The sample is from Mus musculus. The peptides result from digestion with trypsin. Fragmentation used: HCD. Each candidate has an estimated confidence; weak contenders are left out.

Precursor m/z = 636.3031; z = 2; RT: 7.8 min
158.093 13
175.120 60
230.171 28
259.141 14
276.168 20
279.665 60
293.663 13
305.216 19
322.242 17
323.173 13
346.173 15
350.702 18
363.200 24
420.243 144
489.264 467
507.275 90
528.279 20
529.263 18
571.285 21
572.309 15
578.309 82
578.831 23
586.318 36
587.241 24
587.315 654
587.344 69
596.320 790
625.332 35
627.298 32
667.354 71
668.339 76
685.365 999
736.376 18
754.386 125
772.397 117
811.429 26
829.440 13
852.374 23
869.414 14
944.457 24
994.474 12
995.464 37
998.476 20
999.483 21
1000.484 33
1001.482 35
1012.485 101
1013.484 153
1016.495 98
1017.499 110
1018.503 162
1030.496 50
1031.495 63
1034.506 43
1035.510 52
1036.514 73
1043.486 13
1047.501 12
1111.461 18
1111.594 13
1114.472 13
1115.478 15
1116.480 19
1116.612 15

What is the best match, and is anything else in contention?
1. (tmtpro)-DS(ph)PPQSTR	99%

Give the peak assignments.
{"685.37": "y6", "587.32": "precursor-98^2", "489.26": "b2-98", "420.24": "b1", "754.39": "y7-98", "668.34": "y6-17", "667.35": "y6-18", "175.12": "y1", "586.32": "b3-98", "627.30": "precursor-18^2", "811.43": "b5-98", "587.24": "b2", "363.20": "y3", "571.29": "y5-17", "276.17": "y2", "305.22": "whole tag", "346.17": "y3-17", "259.14": "y2-17", "323.17": "int PPQ", "158.09": "y1-17"}